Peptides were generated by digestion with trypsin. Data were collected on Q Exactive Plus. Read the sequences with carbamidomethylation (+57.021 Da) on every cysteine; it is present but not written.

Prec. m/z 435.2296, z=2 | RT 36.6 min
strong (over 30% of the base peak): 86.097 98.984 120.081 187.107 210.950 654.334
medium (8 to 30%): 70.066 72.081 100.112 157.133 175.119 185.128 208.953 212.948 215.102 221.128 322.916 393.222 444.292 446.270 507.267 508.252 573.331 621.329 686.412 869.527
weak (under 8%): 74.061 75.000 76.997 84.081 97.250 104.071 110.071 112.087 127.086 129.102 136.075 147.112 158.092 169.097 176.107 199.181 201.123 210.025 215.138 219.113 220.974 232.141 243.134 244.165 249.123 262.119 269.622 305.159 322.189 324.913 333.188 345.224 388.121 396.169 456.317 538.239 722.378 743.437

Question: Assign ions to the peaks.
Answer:
imm(T) 74.06
imm(L/I) 86.10
imm(R-17) 112.09
imm(F) 120.08
y1-17 158.09
y1 175.12
a2 221.13
b2 249.12
y2-17 305.16
y2 322.19
y3 393.22
y4 508.25
y5 621.33
y6 722.38

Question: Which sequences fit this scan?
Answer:
1) FTIDAFR | 99%

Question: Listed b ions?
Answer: b2.

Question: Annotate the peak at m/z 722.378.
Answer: The ion observed at m/z 722.378 is y6. It represents the last 6 residues (TIDAFR), charge 1+.